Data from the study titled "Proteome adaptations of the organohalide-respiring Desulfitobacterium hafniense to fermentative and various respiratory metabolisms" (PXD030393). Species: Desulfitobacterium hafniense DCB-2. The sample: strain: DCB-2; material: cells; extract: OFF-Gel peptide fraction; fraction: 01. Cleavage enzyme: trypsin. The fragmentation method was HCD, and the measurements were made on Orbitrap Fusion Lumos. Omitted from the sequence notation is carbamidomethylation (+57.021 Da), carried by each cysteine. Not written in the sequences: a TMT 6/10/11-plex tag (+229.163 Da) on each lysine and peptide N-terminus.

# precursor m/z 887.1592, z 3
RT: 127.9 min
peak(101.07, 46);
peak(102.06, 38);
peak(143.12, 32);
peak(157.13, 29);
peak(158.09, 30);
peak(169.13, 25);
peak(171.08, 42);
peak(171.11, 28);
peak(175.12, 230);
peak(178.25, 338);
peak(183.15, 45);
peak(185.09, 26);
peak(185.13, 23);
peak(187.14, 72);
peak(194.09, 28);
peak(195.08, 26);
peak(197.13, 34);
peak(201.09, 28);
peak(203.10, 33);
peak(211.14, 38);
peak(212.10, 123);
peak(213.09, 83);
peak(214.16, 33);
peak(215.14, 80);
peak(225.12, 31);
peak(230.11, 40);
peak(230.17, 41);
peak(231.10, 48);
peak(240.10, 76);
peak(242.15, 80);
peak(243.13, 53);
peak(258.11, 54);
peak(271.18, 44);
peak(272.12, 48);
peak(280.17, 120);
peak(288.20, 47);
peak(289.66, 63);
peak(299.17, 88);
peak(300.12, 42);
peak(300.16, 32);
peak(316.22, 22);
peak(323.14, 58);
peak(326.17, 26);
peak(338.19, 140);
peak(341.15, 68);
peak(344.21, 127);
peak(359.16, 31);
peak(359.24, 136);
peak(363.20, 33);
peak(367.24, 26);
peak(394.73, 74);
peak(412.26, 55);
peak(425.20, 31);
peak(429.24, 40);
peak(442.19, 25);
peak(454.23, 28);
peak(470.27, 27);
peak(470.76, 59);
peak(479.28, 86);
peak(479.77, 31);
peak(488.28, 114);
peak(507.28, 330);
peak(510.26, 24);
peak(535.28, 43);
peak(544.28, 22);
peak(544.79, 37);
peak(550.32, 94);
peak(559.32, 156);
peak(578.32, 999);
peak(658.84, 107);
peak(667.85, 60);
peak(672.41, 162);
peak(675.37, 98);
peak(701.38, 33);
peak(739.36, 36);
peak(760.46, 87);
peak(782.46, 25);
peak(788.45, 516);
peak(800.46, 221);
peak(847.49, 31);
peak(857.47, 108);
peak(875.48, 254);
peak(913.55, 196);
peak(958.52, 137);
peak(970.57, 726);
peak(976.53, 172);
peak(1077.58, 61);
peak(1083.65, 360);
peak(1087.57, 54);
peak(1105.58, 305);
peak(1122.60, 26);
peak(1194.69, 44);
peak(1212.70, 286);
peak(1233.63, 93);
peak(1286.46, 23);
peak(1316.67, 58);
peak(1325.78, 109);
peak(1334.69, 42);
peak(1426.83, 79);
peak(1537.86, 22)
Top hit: NYAPLSTEQTLELGIQIAEAIR, confident
PTMs: only the fixed ones
Formula: C115[13C]4H196N29[15N]O38
Intensity explained: 84%
Observed mass: 2658.456 Da
Order not shown by the fragments: none
Fragment ions:
- y1, 175.12
- y2, 288.20
- y3, 359.24
- y4, 488.28
- y5, 559.32
- y5^2+, 280.17
- y6, 672.41
- y7, 800.46
- y8, 913.55
- y9, 970.57
- y10, 1083.65
- y11, 1212.70
- y12, 1325.78
- y13, 1426.83
- b1, 344.21
- b2, 507.28
- b3, 578.32
- b4, 675.37
- b5, 788.45
- b6, 875.48
- b7, 976.53
- b8, 1105.58
- b9, 1233.63
- b10, 1334.69
- y1-NH3, 158.09
- y2-NH3, 271.18
- y4-H2O, 470.27
- y7-H2O, 782.46
- y11-H2O, 1194.69
- y14-NH3, 1537.86
- b6-H2O, 857.47
- b7-H2O, 958.52
- b8-H2O, 1087.57
- b10-H2O, 1316.67
- a1, 316.22
- a2, 479.28
- a3, 550.32
- a5, 760.46
- a6, 847.49
- a8, 1077.58
- int. LG-CO, 143.12
- int. IA-CO, 157.13
- int. LG, 171.11
- int. PL-CO, 183.15
- int. IA, 185.13
- int. TL-CO, 187.14
- int. TL-H2O, 197.13
- int. AE, 201.09
- int. TE-CO, 203.10
- int. PL, 211.14
- int. QT-H2O, 212.10
- int. TE-H2O, 213.09
- int. IQ-CO, 214.16
- int. TL, 215.14
- int. LE-H2O, 225.12
- int. QT, 230.11
- int. TE, 231.10
- int. EQ-H2O, 240.10
- int. IQ, 242.15
- int. LE, 243.13
- int. EQ, 258.11
- int. AEA, 272.12
- int. GIQ, 299.17
- int. ELG, 300.16
- int. TEQ-H2O, 341.15
- int. TEQ, 359.16
- int. LGIQ, 412.26
- imm Q, 101.07
- imm E, 102.06
- whole tag, 230.17